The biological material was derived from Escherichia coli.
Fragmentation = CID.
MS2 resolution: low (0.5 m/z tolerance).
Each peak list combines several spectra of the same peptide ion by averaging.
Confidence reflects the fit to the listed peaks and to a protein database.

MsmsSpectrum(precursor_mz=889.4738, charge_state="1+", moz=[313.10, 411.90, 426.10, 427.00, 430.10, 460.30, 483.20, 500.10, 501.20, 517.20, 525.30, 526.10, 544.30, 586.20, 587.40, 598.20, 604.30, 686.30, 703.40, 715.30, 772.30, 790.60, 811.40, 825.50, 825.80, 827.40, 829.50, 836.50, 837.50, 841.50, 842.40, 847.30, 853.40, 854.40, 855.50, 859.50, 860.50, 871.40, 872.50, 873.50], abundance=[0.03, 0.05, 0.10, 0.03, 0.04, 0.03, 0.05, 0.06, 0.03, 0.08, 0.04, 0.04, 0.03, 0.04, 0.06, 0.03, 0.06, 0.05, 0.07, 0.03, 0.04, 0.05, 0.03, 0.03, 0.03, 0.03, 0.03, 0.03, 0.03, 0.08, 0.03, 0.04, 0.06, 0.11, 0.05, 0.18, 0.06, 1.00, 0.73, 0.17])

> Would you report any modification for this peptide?
No, there is none to report.

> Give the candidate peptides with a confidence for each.
VSVSGLGDR [0.99]

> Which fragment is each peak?
- 517.20: y5
- 871.40: prec-H2O

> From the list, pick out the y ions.
y5.

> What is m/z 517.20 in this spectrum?
m/z 517.20, ion y5, the last 5 residues (GLGDR), charge 1+.

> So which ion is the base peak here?
The peak at m/z 871.40 belongs to prec-H2O, i.e. the whole peptide after loss of water.